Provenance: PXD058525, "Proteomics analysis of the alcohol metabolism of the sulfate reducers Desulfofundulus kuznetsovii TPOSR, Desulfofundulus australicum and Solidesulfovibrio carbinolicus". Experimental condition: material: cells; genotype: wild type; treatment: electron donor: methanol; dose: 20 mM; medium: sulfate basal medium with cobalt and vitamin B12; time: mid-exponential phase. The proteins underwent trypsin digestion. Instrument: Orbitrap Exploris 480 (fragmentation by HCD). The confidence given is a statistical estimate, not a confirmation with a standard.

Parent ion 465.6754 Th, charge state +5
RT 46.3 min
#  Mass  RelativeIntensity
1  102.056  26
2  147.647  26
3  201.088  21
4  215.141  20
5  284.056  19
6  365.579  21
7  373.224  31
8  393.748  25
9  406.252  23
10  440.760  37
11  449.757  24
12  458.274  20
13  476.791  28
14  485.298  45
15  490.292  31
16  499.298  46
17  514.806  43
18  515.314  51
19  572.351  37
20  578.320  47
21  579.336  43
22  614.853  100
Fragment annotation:
373.224: y_3 +PTR
572.351: y_5 +AK
393.748: y_7(2+) +TL
458.274: y_8(2+) +E
514.806: y_9(2+) +L
579.336: y_10(2+) +E
614.853: y_11(2+) +A
406.252: b_8(2+)
449.757: b_9(2+) +S
499.298: b_10(2+) +V
440.760: b_9-18(2+)
490.292: b_10-18(2+)
201.088: internal AE
215.141: internal TL
102.056: imm(E)
Rank 1: RGIDKAVASVVAELETLAKPTR (fairly confident)
Modifications: none
Theoretical neutral mass: 2323.3223 Da
Error: +7.8 ppm
Backbone bonds with an ion: 10 of 21
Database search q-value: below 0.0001
Measured neutral mass: 2323.341 Da